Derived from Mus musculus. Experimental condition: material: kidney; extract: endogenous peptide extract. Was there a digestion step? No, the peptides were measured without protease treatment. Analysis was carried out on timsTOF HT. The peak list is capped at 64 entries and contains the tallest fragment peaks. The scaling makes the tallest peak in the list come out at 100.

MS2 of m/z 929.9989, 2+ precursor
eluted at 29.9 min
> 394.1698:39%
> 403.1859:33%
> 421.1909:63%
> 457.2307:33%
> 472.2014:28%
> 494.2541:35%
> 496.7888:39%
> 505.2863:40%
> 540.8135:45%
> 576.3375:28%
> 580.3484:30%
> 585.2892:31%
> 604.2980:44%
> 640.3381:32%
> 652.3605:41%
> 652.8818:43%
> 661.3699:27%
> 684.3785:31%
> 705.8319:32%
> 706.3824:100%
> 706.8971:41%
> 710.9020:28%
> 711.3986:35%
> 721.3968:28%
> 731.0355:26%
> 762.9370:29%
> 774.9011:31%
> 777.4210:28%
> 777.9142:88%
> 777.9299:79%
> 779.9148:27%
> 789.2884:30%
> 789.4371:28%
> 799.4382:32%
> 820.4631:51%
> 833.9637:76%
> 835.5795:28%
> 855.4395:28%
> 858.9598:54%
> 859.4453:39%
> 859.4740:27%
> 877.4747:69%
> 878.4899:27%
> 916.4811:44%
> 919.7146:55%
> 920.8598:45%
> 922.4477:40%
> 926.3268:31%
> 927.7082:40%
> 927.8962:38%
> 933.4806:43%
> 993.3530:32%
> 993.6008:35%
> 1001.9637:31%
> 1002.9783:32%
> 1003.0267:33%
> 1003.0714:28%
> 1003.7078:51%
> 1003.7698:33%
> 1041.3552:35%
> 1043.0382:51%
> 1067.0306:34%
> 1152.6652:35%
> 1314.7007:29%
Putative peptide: AAPLQVSRGLSASTVDLSS
Probability correct: 99%
Other candidates: none found
Modifications: none
Elemental formula: C78H135N23O29
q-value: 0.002
Protein: Kinesin light chain 4 (Klc4, Q9DBS5)
Precursor neutral mass: 1857.983 Da
Residues whose order the peaks leave open: P3-V6, S7-L10, S13-V15
Annotation:
833.9637 b17++
877.4747 b18++
421.1909 y4
858.9598 y17++
540.8135 b11++
993.6008 b10
711.3986 b15-NH3++
403.1859 y4-H2O
640.3381 y13++
580.3484 b6
576.3375 b12++
710.9020 b15-H2O++
777.4210 b16++
661.3699 b14-H2O++